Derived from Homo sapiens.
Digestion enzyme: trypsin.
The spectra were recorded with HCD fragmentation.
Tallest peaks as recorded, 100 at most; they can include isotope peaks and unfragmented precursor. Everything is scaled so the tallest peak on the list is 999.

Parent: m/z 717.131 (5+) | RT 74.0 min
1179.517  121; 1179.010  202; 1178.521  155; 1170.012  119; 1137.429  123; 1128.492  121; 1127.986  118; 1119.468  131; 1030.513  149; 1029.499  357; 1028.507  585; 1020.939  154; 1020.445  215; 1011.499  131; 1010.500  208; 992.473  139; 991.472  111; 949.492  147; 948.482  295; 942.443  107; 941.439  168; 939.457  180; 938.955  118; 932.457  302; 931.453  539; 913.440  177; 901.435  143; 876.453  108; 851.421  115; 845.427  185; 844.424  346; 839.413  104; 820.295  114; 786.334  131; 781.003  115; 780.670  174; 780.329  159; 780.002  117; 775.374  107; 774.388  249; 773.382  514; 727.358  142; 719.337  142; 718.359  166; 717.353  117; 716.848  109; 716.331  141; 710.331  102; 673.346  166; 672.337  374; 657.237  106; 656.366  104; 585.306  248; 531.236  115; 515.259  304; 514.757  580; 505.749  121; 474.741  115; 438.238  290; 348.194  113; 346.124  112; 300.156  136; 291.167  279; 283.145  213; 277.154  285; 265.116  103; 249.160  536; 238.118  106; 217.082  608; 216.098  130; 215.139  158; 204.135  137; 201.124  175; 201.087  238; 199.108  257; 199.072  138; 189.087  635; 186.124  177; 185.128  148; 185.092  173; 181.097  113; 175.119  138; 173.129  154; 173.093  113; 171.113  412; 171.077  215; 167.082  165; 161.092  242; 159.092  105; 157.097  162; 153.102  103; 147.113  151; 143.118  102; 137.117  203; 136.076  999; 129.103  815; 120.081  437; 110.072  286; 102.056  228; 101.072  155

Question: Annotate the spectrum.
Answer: imm(Q) (101.072) | imm(E) (102.056) | imm(H) (110.072) | imm(F) (120.081) | y1-H2O (129.103) | imm(Y) (136.076) | y1 (147.113) | internal PS-CO (157.097) | internal PS-H2O (167.082) | internal TP-CO (171.113) | internal TA (173.093) | internal TP-H2O (181.097) | internal PS (185.092) | y2-H2O (186.124) | a2 (189.087) | b2-H2O (199.072) | internal TP (199.108) | internal AE (201.087) | y2 (204.135) | internal SQ (216.098) | b2 (217.082) | y3 (291.167) | internal TPT (300.156) | b3 (346.124) | y4 (438.238) | y10-H2O 2+ (505.749) | y10 2+ (514.757) | y10 2+ isotope (515.259) | y5 (585.306) | b6 (657.237) | y6 (672.337) | y6 isotope (673.346) | y7 (773.382) | y7 isotope (774.388) | b7 (820.295) | y8 (844.424) | y8 isotope (845.427) | y9-H2O (913.440) | y9 (931.453) | y9 isotope (932.457) | y10-H2O (1010.500) | y10-H2O isotope (1011.499) | b18 2+ (1020.445) | b18 2+ isotope (1020.939) | y10 (1028.507) | b20-NH3 2+ (1119.468) | b20 2+ (1127.986) | b20 2+ isotope (1128.492) | b10 (1137.429) | b21 2+ (1178.521)

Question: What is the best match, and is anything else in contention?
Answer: SEESSHYSTEKESEKTAESQTPTPSATSFFSGK (firm)

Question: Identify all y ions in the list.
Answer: y1, y2, y3, y4, y5, y6, y7, y8, y9 and y10.

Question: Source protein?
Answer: Double-stranded RNA-specific adenosine deaminase (ADAR, P55265), residues 581 to 613.

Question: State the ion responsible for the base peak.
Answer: m/z 136.076: imm(Y), the immonium ion of tyrosine.

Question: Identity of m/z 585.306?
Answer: The ion observed at m/z 585.306 is y5. It represents the last 5 residues (FFSGK), charge 1+.